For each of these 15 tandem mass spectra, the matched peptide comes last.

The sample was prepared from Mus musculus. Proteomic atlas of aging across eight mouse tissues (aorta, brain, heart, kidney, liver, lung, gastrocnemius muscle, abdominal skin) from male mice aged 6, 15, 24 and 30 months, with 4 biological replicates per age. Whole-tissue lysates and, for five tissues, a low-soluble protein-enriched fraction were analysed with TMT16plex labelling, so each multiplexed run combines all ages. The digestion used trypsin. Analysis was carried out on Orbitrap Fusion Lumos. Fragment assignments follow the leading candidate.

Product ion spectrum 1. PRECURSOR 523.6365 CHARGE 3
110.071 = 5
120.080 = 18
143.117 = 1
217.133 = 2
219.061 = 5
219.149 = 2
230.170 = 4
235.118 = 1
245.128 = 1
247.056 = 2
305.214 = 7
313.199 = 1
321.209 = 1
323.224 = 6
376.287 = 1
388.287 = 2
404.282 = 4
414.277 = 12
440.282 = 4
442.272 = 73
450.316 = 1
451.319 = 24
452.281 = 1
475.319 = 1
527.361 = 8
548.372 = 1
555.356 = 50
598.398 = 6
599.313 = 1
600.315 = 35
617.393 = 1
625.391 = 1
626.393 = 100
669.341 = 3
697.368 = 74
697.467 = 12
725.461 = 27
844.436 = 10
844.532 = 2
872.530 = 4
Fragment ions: 451.319 [y1] | 600.315 [y2] | 697.368 [y3] | 844.436 [y4] | 442.272 [b1] | 555.356 [b2] | 626.393 [b3] | 725.461 [b4] | 872.530 [b5] | 414.277 [a1] | 527.361 [a2] | 598.398 [a3] | 697.467 [a4] | 844.532 [a5] | 217.133 [FP-CO internal] | 219.061 [PC[+45.9877]-CO internal] | 245.128 [FP internal] | 247.056 [PC[+45.9877] internal] | 110.071 [H immonium] | 120.080 [F immonium] | 305.214 [cleaved tag]
Candidate sequences:
1. [+304.2071]-HIAVFPC[+45.9877]K[+304.2071] (0.90)
Observed mass: 1567.888 Da

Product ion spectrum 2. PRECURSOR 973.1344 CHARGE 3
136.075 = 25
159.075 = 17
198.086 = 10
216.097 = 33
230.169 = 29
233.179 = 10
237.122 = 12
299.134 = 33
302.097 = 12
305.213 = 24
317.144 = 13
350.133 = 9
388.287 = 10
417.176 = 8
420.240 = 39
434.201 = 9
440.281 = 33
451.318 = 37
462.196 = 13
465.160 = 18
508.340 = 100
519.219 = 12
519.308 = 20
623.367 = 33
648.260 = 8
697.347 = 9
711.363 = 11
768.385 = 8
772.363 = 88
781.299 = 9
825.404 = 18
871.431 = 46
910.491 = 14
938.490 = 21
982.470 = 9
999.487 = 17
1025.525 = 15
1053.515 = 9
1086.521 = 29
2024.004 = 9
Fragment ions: 451.318 [y1] | 508.340 [y2] | 623.367 [y3] | 772.363 [y4] | 871.431 [y5] | 999.487 [y6] | 1086.521 [y7] | 982.470 [y6-NH3] | 159.075 [GT internal] | 198.086 [SQ-H2O internal] | 216.097 [SQ internal] | 302.097 [GED internal] | 350.133 [YGE internal] | 465.160 [YGED internal] | 136.075 [Y immonium] | 305.213 [cleaved tag]
Candidate sequences:
1. [+304.2071]-TGGTYGEDLGADYNLSQVC[+45.9877]DGK[+304.2071] (0.90)
Observed mass: 2916.381 Da

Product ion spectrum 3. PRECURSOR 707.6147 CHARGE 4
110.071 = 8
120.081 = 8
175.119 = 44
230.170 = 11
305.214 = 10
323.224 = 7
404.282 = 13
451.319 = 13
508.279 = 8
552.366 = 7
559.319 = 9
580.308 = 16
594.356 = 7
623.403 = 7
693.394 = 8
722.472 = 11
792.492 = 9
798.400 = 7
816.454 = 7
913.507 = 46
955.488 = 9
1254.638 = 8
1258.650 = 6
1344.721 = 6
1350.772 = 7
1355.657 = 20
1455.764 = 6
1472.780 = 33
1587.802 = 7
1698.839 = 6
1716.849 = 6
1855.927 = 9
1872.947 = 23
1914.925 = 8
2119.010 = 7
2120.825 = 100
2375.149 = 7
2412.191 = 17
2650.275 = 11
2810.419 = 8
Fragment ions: 175.119 [y1] | 559.319 [y5] | 816.454 [y8] | 913.507 [y9] | 1344.721 [y13] | 1472.780 [y14] | 1587.802 [y15] | 1716.849 [y16] | 1872.947 [y17] | 580.308 [b3] | 693.394 [b4] | 955.488 [b6] | 1355.657 [b9] | 1914.925 [b14] | 1455.764 [y14-NH3] | 1698.839 [y16-H2O] | 1855.927 [y17-NH3] | 2375.149 [y22-NH3] | 120.081 [F immonium] | 305.214 [cleaved tag]
Candidate sequences:
1. (+304.21)-MGSIFDREDQTSSRPGSLAALER (0.99)
Theoretical neutral mass: 2826.4255 Da
Cleavages seen: 11 of 22
Observed mass: 2826.430 Da
Residues whose order the peaks leave open: M1-S3, F5-D6, T11-R14, G16-L18, A19-E22

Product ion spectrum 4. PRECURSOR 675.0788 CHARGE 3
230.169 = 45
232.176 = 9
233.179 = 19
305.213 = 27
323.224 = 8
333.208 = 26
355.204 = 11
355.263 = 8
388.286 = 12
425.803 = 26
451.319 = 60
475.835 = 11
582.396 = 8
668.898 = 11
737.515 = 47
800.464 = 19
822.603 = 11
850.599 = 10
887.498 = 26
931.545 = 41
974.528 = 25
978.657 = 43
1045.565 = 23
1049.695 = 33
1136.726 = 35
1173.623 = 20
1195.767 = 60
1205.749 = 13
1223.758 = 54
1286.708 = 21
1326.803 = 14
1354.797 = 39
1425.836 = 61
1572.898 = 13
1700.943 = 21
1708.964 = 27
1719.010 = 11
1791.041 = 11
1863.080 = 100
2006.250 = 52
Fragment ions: 451.319 [y1] | 800.464 [y4] | 887.498 [y5] | 974.528 [y6] | 1045.565 [y7] | 1173.623 [y8] | 1286.708 [y9] | 737.515 [b1] | 850.599 [b2] | 425.803 [b2^2+] | 978.657 [b3] | 1049.695 [b4] | 1136.726 [b5] | 1223.758 [b6] | 1354.797 [b7] | 1425.836 [b8] | 1572.898 [b9] | 1205.749 [b6-H2O] | 668.898 [b7-H2O^2+] | 822.603 [a2] | 1195.767 [a6] | 1326.803 [a7] | 305.213 [cleaved tag]
Candidate sequences:
1. (+304.21)-K(+304.21)IQASSMAFK(+304.21) (0.99)
Theoretical neutral mass: 2022.2118 Da
Cleavages seen: 9 of 9
Observed mass: 2022.215 Da
Residues whose order the peaks leave open: none

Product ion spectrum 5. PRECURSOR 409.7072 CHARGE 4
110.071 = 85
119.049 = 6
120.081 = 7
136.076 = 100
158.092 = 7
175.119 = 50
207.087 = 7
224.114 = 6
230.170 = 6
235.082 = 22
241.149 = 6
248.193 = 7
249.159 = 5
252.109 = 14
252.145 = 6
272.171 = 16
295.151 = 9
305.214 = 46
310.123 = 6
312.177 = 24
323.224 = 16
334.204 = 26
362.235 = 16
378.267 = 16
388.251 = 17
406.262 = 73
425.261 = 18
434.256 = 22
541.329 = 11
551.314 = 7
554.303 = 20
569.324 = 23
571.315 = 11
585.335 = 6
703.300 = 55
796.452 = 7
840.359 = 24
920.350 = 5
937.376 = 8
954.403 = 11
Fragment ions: 175.119 [y1] | 312.177 [y2] | 425.261 [y3] | 554.303 [y4] | 703.300 [y5] | 840.359 [y6] | 954.403 [y7] | 406.262 [b1] | 569.324 [b2] | 796.452 [b4] | 158.092 [y1-NH3] | 295.151 [y2-NH3] | 937.376 [y7-NH3] | 551.314 [b2-H2O] | 378.267 [a1] | 541.329 [a2] | 224.114 [NH-CO internal] | 252.109 [NH internal] | 110.071 [H immonium] | 136.076 [Y immonium] | 305.214 [cleaved tag]
Candidate sequences:
1. [+304.2071]-TYLNHC[+45.9877]ELHR (0.90)
Observed mass: 1634.800 Da

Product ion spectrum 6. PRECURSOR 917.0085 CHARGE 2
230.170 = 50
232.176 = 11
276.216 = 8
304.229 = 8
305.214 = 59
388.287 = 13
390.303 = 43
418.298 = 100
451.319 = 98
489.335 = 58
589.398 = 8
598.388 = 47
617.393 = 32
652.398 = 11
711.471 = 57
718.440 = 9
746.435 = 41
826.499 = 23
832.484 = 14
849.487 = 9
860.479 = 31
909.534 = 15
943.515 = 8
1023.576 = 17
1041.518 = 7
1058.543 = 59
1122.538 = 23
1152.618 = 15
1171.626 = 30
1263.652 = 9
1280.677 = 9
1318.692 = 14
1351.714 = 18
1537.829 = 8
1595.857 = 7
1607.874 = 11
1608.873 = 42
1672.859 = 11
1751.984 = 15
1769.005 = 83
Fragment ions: 451.319 [y1] | 598.388 [y2] | 711.471 [y3] | 826.499 [y4] | 418.298 [b1] | 489.335 [b2] | 617.393 [b3] | 746.435 [b4] | 860.479 [b5] | 1122.538 [b7] | 909.534 [y5-CH4SO] | 1023.576 [y6-CH4SO] | 1152.618 [y7-CH4SO] | 1280.677 [y8-CH4SO] | 1351.714 [y9-CH4SO] | 943.515 [b6-CH4SO] | 1058.543 [b7-CH4SO] | 1171.626 [b8-CH4SO] | 1318.692 [b9-CH4SO] | 390.303 [a1] | 589.398 [a3] | 718.440 [a4] | 832.484 [a5] | 305.214 [cleaved tag]
Candidate sequences:
1. (+304.21)-LAQENM(+15.99)DLFK(+304.21) (0.99)
Theoretical neutral mass: 1831.9999 Da
Cleavages seen: 9 of 9
Observed mass: 1832.002 Da
Residues whose order the peaks leave open: none

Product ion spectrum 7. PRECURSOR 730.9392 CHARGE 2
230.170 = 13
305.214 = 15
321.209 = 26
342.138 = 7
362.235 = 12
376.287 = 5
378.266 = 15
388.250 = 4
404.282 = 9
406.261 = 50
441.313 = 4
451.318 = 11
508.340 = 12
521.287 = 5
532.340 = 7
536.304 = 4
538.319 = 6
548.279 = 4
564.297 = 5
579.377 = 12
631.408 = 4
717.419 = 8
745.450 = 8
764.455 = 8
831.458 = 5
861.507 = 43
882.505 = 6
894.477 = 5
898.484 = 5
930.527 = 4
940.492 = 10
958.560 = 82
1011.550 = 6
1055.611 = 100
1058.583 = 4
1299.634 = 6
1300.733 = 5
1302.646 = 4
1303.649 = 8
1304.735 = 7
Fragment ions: 451.318 [y1] | 508.340 [y2] | 579.377 [y3] | 764.455 [y5] | 861.507 [y6] | 958.560 [y7] | 1055.611 [y8] | 406.261 [b1] | 882.505 [b6] | 378.266 [a1] | 548.279 [PPPGQA internal] | 305.214 [cleaved tag]
Candidate sequences:
1. (+304.21)-TPPPGQAGK(+304.21) (0.99)
Theoretical neutral mass: 1459.8644 Da
Cleavages seen: 7 of 8
Observed mass: 1459.864 Da
Residues whose order the peaks leave open: G5-Q6

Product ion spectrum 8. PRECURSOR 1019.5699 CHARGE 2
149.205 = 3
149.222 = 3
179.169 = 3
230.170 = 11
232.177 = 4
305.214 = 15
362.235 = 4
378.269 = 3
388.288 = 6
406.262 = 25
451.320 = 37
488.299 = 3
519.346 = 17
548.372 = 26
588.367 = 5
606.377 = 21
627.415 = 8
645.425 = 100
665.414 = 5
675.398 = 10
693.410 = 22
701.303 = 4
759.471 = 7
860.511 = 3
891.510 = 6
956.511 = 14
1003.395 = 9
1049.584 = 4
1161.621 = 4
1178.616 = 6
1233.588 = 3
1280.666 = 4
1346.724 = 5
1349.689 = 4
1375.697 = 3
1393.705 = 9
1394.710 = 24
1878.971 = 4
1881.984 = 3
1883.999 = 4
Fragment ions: 451.320 [y1] | 548.372 [y2] | 645.425 [y3] | 759.471 [y4] | 860.511 [y5] | 406.262 [b1] | 519.346 [b2] | 606.377 [b3] | 693.410 [b4] | 891.510 [b6] | 1049.584 [b8] | 1178.616 [b9] | 1393.705 [b11] | 627.415 [y3-H2O] | 588.367 [b3-H2O] | 675.398 [b4-H2O] | 1375.697 [b11-H2O] | 378.269 [a1] | 665.414 [a4] | 305.214 [cleaved tag]
Candidate sequences:
1. (+304.21)-TLSSPTGTETNPPK(+304.21) (0.99)
Theoretical neutral mass: 2037.1239 Da
Cleavages seen: 11 of 13
Observed mass: 2037.125 Da
Residues whose order the peaks leave open: P5-T6, G7-T8

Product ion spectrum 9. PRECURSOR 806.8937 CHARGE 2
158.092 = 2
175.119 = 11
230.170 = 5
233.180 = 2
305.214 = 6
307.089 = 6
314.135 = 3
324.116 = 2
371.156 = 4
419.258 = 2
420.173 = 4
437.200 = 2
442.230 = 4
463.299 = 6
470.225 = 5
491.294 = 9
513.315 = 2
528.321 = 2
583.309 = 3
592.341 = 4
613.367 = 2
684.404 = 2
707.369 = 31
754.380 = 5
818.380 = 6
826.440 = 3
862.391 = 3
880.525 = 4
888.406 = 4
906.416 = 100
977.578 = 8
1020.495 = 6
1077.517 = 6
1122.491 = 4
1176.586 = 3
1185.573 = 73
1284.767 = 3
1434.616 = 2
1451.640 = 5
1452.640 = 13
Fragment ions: 175.119 [y1] | 324.116 [y2] | 437.200 [y3] | 906.416 [y8] | 1122.491 [y10] | 491.294 [b1] | 592.341 [b2] | 707.369 [b3] | 1020.495 [b6] | 1077.517 [b7] | 1176.586 [b8] | 158.092 [y1-NH3] | 307.089 [y2-NH3] | 420.173 [y3-NH3] | 888.406 [y8-H2O] | 463.299 [a1] | 314.135 [TDP internal] | 371.156 [PTDG internal] | 470.225 [PTDGV internal] | 583.309 [PTDGVI internal] | 305.214 [cleaved tag]
Candidate sequences:
1. [+304.2071]-WTDPTDGVIC[+45.9877]R (0.90)
Observed mass: 1611.773 Da

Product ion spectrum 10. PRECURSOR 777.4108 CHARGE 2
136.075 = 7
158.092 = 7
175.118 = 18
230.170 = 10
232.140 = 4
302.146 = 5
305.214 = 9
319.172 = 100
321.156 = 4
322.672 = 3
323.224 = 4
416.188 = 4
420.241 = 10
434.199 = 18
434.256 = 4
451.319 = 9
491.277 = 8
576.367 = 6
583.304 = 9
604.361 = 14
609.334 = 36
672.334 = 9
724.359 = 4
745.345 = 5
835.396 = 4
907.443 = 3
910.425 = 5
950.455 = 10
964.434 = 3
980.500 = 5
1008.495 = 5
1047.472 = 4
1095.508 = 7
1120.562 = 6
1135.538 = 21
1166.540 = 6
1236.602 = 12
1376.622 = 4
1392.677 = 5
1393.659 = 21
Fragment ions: 175.118 [y1] | 609.334 [y5] | 724.359 [y6] | 950.455 [y8] | 1120.562 [y10] | 434.256 [b1] | 491.277 [b2] | 604.361 [b3] | 158.092 [y1-NH3] | 321.156 [y2-NH3] | 835.396 [y7-H2O] | 576.367 [a3] | 136.075 [Y immonium] | 305.214 [cleaved tag]
Candidate sequences:
1. (+304.21)-EGIPEDGTIYR (0.99)
Theoretical neutral mass: 1552.8058 Da
Cleavages seen: 6 of 10
Observed mass: 1552.807 Da
Residues whose order the peaks leave open: P4-E5, G7-Y10

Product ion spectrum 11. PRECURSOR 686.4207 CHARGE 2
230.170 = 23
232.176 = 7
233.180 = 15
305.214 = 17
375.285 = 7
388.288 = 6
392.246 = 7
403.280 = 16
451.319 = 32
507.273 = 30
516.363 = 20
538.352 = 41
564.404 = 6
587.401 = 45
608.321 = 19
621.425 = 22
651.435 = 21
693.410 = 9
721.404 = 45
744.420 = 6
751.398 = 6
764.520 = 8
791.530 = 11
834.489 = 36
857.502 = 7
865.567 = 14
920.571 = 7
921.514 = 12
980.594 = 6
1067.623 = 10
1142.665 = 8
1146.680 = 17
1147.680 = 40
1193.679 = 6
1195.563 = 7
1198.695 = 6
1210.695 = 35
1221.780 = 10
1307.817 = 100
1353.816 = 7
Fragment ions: 451.319 [y1] | 538.352 [y2] | 651.435 [y3] | 764.520 [y4] | 865.567 [y5] | 980.594 [y6] | 392.246 [b1] | 507.273 [b2] | 608.321 [b3] | 721.404 [b4] | 834.489 [b5] | 921.514 [b6] | 693.410 [a4] | 305.214 [cleaved tag]
Candidate sequences:
1. (+304.21)-SDTLISK(+304.21) (0.99)
Theoretical neutral mass: 1370.8266 Da
Cleavages seen: 6 of 6
Observed mass: 1370.827 Da
Residues whose order the peaks leave open: none

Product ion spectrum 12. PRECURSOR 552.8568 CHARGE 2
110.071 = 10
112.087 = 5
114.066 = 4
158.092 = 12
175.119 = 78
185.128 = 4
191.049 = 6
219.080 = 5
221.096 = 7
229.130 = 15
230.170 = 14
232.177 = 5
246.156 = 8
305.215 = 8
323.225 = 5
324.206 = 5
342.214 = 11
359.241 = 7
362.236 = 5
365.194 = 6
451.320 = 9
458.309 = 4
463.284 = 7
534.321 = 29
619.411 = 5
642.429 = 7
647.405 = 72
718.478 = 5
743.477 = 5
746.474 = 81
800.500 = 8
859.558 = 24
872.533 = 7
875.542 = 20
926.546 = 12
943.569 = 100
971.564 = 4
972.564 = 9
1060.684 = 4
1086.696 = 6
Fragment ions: 175.119 [y1] | 246.156 [y2] | 359.241 [y3] | 458.309 [y4] | 642.429 [y6] | 743.477 [y7] | 362.236 [b1] | 463.284 [b2] | 534.321 [b3] | 647.405 [b4] | 746.474 [b5] | 859.558 [b6] | 158.092 [y1-NH3] | 229.130 [y2-NH3] | 342.214 [y3-NH3] | 619.411 [a4] | 718.478 [a5] | 185.128 [AL internal] | 112.087 [R-NH3 immonium] | 305.215 [cleaved tag]
Candidate sequences:
1. (+304.21)-GTALVLAR (0.99)
Theoretical neutral mass: 1103.6987 Da
Cleavages seen: 7 of 7
Observed mass: 1103.699 Da
Residues whose order the peaks leave open: none

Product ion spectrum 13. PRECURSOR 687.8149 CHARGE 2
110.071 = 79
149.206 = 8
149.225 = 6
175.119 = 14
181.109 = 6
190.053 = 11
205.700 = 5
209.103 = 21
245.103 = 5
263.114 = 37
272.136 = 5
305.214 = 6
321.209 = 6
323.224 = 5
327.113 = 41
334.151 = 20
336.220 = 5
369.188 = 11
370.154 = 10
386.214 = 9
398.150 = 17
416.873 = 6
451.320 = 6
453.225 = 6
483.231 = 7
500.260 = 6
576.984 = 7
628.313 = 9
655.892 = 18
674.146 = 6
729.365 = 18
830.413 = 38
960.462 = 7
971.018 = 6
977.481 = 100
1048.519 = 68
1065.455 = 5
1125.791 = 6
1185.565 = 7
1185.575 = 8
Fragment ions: 175.119 [y1] | 386.214 [y3] | 500.260 [y4] | 628.313 [y5] | 729.365 [y6] | 830.413 [y7] | 977.481 [y8] | 1048.519 [y9] | 1185.575 [y10] | 190.053 [b1] | 327.113 [b2] | 398.150 [b3] | 272.136 [y2-NH3] | 369.188 [y3-NH3] | 483.231 [y4-NH3] | 960.462 [y8-NH3] | 263.114 [b2-CH4SO] | 334.151 [b3-CH4SO] | 370.154 [a3] | 181.109 [HA-CO internal] | 209.103 [HA internal] | 110.071 [H immonium]
Candidate sequences:
1. (+42.01)-M(+15.99)HAFTTQNPNR (0.99)
Theoretical neutral mass: 1373.6146 Da
Cleavages seen: 9 of 10
Observed mass: 1373.615 Da
Residues whose order the peaks leave open: P9-N10

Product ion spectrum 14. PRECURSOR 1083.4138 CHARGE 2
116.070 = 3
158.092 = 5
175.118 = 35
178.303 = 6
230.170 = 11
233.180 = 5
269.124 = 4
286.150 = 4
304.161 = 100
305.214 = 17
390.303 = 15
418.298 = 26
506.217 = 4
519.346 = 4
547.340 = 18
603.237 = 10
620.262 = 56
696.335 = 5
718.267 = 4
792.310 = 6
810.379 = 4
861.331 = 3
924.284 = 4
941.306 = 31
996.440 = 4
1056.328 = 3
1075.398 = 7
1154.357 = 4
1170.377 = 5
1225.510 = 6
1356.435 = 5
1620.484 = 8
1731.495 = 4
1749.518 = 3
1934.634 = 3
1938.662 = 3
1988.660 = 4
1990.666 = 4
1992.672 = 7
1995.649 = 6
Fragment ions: 175.118 [y1] | 304.161 [y2] | 506.217 [y4] | 620.262 [y5] | 792.310 [y7] | 941.306 [y8] | 1056.328 [y9] | 1170.377 [y10] | 1356.435 [y12] | 418.298 [b1] | 547.340 [b2] | 696.335 [b3] | 810.379 [b4] | 996.440 [b6] | 1225.510 [b8] | 158.092 [y1-NH3] | 286.150 [y2-H2O] | 603.237 [y5-NH3] | 718.267 [y6-NH3] | 924.284 [y8-NH3] | 1731.495 [y15-NH3] | 390.303 [a1] | 519.346 [a2] | 305.214 [cleaved tag]
Candidate sequences:
1. [+304.2071]-LEC[+45.9877]NGENDC[+45.9877]GDNSDER (0.90)
Observed mass: 2164.813 Da

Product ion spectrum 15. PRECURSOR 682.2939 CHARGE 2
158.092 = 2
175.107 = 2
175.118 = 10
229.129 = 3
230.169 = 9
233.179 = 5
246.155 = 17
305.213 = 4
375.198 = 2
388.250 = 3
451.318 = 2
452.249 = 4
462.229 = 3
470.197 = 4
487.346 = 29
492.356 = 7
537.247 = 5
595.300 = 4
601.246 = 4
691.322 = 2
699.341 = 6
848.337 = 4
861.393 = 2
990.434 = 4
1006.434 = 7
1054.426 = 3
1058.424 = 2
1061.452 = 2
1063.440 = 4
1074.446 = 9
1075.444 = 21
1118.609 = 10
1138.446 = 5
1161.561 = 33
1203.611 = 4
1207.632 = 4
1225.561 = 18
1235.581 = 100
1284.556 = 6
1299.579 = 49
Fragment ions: 175.118 [y1] | 246.155 [y2] | 375.198 [y3] | 462.229 [y4] | 452.249 [b1] | 601.246 [b2] | 158.092 [y1-NH3] | 229.129 [y2-NH3] | 699.341 [y7-CH4SO] | 848.337 [y8-CH4SO] | 537.247 [b2-CH4SO] | 691.322 [b4-CH4SO] | 1054.426 [b7-CH4SO] | 305.213 [cleaved tag]
Candidate sequences:
1. [+304.2071]-M[+15.9949]C[+45.9877]PGM[+15.9949]SEAR (0.90)
Observed mass: 1362.573 Da